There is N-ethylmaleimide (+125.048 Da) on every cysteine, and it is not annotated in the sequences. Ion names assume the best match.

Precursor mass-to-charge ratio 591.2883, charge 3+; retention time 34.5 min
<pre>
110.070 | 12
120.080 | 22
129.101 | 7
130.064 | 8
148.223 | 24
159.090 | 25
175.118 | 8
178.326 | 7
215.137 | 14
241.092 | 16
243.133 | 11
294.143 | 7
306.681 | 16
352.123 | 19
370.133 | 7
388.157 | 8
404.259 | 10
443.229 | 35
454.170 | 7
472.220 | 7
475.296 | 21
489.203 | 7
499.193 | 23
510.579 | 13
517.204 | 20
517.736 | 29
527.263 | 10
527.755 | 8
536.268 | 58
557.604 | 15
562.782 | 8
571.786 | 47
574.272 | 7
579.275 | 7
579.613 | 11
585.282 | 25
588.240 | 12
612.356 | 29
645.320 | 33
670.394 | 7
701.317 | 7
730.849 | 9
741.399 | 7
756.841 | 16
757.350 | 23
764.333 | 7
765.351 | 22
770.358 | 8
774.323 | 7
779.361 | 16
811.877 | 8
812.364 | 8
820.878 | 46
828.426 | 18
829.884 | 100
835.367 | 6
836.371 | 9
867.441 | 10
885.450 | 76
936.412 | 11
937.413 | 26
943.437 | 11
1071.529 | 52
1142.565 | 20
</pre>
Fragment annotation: 110.07 H immonium; 120.08 F immonium; 129.10 y1-H2O; 159.09 W immonium; 215.14 a2; 241.09 int S(-h2o)GN; 243.13 b2; 294.14 b3-H2O; 306.68 y5++; 370.13 int ES(-h2o)GN; 388.16 int S(-h2o)GNF; 404.26 y3; 443.23 y8++; 475.30 y4; 510.58 y14+++; 527.26 y9-H2O++; 527.76 y9-NH3++; 536.27 y9++; 562.78 y10-H2O++; 571.79 y10++; 585.28 precursor-H2O+++; 612.36 y5; 645.32 y11++; 701.32 b7; 730.85 y13++; 741.40 y6; 820.88 y15-H2O++; 828.43 y7; 829.88 y15++; 867.44 y8-H2O; 885.45 y8; 1071.53 y9; 1142.57 y10
Call: LES(-h2o)GNFAWGSEHATRK, probable
Chemical formula: C78H114N24O24; Monoisotopic mass: 1770.8438 Da; Matched intensity: 66%; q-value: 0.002; Order taken from the database: G4-N5, T14-K16

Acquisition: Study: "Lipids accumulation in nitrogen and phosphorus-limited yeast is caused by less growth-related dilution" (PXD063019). The study covers Yarrowia lipolytica and Rhodotorula toruloides. The sample: strain: IFO0880; material: cells; method: label-free data-dependent acquisition, Orbitrap Fusion Lumos. Proteins were cut into peptides with trypsin. These are HCD spectra.